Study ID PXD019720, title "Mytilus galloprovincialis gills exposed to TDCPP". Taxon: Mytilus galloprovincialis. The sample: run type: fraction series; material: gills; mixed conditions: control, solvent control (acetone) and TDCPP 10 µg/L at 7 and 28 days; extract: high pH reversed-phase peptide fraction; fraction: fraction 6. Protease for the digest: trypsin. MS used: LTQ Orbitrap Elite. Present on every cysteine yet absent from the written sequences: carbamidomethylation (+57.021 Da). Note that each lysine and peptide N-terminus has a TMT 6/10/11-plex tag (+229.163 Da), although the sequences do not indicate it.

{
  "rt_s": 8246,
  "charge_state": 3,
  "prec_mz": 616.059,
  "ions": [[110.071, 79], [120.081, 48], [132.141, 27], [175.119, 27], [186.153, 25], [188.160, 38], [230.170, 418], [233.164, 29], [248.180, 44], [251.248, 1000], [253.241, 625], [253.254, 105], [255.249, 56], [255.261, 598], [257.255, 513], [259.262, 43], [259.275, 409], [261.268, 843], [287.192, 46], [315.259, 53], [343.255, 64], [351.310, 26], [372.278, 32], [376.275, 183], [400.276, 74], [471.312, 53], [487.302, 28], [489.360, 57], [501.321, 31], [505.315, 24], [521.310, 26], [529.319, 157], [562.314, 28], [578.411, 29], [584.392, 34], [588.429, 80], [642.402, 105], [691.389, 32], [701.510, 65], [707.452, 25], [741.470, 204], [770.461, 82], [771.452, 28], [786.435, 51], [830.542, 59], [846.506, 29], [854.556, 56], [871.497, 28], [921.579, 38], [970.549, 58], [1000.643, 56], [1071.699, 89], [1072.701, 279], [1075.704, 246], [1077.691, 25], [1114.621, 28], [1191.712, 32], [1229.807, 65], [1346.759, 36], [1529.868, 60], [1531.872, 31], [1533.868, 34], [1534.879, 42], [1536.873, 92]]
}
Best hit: LGALADTLEKK
Confidence: 0.85
Formula: C75[13C]12H151N16[15N]3O23 | Precursor neutral mass: 1845.155 Da | Residues the ladder does not order: A5-D6, L8-K10
Marked peaks: 230.170 -> intact tag, 376.275 -> y1, 770.461 -> b6, 400.276 -> b2, 343.255 -> b1, 471.312 -> b3, 315.259 -> a1, 584.392 -> b4, 372.278 -> a2, 871.497 -> b7
Likely interfering peptide: GIEIVLK/2 at m/z 615.42, with 489.360 -> y2, 529.319 -> b3, 588.429 -> y3, 642.402 -> b4, 701.510 -> y4, 741.470 -> b5, 854.556 -> b6